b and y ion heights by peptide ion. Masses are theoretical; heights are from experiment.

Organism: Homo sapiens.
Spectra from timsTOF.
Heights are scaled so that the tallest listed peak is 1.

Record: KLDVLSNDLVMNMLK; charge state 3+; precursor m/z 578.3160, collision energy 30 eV
• (242.186,0.16) b2
• (260.197,0.15) y2
• (391.237,0.22) y3
• (443.237,0.23) b8^2+
• (456.282,0.13) b4
• (505.280,0.20) y4
• (549.314,0.26) b10^2+
• (569.366,0.35) b5
• (614.834,0.26) b11^2+
• (636.321,1.00) y5
• (656.398,0.25) b6
• (671.855,0.25) b12^2+
• (735.389,0.82) y6
• (737.376,0.07) b13^2+
• (770.441,0.06) b7
• (848.473,0.06) y7
• (885.468,0.63) b8
• (963.500,0.10) y8
• (998.552,0.19) b9
• (1077.543,0.12) y9
• (1097.620,0.09) b10

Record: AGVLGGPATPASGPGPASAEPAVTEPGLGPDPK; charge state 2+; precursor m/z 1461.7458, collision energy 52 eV
• (513.267,0.78) y5
• (623.351,0.35) b8
• (724.399,0.25) b9
• (892.489,0.45) b11
• (1036.542,1.00) b13
• (1445.738,0.83) b18

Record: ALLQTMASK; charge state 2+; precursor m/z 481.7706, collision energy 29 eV
• (234.145,0.40) y2
• (298.213,0.18) b3
• (305.182,0.31) y3
• (426.271,0.67) b4
• (436.222,0.31) y4
• (527.319,0.31) b5
• (537.270,0.51) y5
• (665.329,1.00) y6
• (778.413,0.25) y7
• (816.428,0.19) b8
• (891.497,0.26) y8

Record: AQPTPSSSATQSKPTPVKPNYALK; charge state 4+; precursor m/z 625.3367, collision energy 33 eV
• (353.200,0.60) y6^2+
• (398.203,0.20) b4
• (494.297,0.27) y4
• (495.256,0.15) b5
• (515.308,0.64) y9^2+
• (608.340,0.23) y5
• (614.358,0.35) y11^2+
• (678.406,0.18) y12^2+
• (705.393,0.41) y6
• (721.922,0.44) y13^2+
• (756.352,0.27) b8
• (785.951,0.44) y14^2+
• (827.389,0.15) b9
• (833.488,0.12) y7
• (836.475,0.25) y15^2+
• (871.994,0.27) y16^2+
• (897.473,0.35) b18^2+
• (915.510,0.50) y17^2+
• (959.026,0.31) y18^2+
• (1002.542,0.18) y19^2+
• (1003.021,0.29) b20^2+
• (1029.609,0.30) y9
• (1051.068,1.00) y20^2+
• (1101.592,0.26) y21^2+
• (1130.657,0.23) y10
• (1227.710,0.36) y11
• (1442.837,0.26) y13

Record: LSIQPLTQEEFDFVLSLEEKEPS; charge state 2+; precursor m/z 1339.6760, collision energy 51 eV
• (442.266,0.55) b4
• (652.403,0.49) b6
• (718.325,0.81) y6
• (881.509,0.34) b8
• (1031.526,1.00) y9

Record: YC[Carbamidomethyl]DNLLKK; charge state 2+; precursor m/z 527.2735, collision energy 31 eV
• (275.208,0.22) y2
• (324.101,0.46) b2
• (388.292,0.54) y3
• (439.128,0.47) b3
• (501.376,0.31) y4
• (553.171,0.42) b4
• (615.419,0.20) y5
• (666.255,0.25) b5
• (730.446,1.00) y6
• (779.339,0.56) b6
• (890.476,0.81) y7
• (907.434,0.14) b7

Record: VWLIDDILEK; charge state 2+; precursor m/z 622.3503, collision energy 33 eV
• (276.155,0.24) y2
• (286.155,0.24) b2
• (389.239,0.12) y3
• (399.239,0.17) b3
• (502.324,0.17) y4
• (512.323,0.23) b4
• (617.350,0.19) y5
• (627.350,0.10) b5
• (732.377,0.15) y6
• (845.461,1.00) y7
• (855.461,0.19) b7
• (958.546,0.84) y8
• (1144.625,0.18) y9